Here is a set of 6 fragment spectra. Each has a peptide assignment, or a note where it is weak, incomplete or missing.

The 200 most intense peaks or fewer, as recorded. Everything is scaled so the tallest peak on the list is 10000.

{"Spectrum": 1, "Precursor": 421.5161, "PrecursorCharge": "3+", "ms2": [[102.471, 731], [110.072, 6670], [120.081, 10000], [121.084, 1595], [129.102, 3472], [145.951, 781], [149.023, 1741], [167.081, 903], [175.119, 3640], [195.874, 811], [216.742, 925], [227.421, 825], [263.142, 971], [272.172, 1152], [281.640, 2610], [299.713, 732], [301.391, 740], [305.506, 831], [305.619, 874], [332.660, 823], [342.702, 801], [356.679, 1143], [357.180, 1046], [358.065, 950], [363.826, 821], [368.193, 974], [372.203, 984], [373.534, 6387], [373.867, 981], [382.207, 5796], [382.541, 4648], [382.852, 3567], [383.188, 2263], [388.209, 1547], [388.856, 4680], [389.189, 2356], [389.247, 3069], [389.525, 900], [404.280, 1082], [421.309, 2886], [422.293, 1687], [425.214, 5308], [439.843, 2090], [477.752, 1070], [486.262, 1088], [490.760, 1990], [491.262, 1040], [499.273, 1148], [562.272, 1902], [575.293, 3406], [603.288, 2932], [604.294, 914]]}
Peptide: no confident match

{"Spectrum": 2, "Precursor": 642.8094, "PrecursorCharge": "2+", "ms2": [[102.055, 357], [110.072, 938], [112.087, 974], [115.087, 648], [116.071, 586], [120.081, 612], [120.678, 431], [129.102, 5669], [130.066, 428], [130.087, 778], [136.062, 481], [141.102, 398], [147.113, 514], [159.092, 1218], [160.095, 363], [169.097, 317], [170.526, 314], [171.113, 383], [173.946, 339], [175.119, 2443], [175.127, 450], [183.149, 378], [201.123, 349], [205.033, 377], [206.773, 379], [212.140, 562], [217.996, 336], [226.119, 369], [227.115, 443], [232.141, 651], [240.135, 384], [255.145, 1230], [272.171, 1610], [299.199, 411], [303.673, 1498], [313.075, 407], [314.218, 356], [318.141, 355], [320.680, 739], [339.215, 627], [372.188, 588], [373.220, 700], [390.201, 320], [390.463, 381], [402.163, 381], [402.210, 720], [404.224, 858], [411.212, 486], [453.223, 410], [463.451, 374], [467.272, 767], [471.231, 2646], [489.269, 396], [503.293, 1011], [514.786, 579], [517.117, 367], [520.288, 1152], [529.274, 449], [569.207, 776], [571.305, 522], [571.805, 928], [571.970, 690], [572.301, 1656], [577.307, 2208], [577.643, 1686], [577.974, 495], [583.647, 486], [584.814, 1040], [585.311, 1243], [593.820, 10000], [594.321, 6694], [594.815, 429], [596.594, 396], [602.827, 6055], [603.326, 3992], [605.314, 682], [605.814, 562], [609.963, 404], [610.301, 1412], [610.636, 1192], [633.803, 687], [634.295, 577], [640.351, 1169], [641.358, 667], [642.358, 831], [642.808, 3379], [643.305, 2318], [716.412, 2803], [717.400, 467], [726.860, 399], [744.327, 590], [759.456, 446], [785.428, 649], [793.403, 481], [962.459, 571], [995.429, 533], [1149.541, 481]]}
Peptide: no reliable match

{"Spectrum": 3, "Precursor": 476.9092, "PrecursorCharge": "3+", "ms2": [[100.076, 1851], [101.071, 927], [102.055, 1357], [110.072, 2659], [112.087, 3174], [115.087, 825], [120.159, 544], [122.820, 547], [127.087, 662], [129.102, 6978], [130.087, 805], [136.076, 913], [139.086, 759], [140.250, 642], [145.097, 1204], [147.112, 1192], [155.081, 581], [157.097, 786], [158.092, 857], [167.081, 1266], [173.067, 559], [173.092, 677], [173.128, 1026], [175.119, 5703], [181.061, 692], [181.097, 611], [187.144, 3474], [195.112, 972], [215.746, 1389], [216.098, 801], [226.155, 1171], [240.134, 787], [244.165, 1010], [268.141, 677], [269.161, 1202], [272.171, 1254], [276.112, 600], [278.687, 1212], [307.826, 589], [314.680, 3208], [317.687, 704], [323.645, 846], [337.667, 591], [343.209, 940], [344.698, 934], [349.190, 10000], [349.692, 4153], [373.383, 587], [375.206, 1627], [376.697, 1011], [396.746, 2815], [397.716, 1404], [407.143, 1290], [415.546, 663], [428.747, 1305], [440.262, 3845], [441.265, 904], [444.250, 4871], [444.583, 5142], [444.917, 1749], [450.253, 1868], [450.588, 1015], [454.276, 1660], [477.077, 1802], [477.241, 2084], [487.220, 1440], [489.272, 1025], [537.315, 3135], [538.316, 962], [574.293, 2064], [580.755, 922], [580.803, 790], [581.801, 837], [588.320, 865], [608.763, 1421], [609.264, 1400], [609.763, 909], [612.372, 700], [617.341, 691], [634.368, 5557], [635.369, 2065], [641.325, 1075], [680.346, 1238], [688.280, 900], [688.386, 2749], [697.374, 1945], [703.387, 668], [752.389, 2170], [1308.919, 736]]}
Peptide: none found

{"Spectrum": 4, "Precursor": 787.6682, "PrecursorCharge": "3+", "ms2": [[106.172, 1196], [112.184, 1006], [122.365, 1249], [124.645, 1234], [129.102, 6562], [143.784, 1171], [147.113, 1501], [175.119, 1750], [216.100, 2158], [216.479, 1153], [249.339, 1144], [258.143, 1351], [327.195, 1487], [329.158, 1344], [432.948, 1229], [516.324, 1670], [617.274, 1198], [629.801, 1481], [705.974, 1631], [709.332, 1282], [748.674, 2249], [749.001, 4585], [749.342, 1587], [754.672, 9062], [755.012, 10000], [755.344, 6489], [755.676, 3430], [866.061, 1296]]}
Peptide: no reliable match

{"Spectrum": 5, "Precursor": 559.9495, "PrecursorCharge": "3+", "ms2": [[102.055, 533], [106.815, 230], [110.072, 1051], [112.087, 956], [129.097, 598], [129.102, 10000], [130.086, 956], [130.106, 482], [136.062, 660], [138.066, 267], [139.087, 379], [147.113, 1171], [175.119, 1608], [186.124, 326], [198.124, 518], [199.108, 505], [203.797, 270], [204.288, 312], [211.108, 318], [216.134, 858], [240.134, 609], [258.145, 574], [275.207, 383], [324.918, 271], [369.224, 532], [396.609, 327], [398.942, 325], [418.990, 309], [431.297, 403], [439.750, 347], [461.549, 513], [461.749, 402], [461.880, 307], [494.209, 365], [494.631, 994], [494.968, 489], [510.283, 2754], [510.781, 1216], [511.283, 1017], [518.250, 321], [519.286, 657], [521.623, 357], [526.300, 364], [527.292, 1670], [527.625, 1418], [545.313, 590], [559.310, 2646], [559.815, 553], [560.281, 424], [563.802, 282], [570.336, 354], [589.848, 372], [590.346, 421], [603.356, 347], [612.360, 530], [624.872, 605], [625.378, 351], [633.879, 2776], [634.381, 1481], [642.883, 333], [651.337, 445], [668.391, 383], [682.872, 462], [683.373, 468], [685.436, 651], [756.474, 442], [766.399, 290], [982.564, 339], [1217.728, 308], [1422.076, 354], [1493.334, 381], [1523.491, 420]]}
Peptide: none found

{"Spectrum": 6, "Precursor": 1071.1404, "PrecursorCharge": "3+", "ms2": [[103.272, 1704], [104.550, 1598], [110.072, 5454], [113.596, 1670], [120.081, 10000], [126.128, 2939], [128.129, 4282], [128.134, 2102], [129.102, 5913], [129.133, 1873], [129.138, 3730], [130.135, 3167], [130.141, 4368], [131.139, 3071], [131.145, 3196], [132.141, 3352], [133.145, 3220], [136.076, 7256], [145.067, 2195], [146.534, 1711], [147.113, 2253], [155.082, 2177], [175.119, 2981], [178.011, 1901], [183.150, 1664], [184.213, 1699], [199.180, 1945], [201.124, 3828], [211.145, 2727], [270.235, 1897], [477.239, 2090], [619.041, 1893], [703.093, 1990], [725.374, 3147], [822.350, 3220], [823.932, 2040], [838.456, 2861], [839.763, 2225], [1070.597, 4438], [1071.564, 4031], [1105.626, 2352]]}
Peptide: not identified

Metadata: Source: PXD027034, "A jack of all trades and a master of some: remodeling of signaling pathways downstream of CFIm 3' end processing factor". The sample comes from Homo sapiens. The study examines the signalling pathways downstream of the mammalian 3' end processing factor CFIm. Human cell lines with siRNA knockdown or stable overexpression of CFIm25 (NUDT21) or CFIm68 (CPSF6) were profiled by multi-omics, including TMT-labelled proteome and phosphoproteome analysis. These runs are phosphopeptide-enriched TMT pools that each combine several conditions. Urea lysis, reduction and alkylation, Lys-C/trypsin digestion, C18 desalting, TMT 6-plex labelling, IMAC phosphopeptide enrichment; nano-LC C18 90 min gradient, Q Exactive HF, top-10 data-dependent acquisition. The spectra were recorded on Q Exactive HF.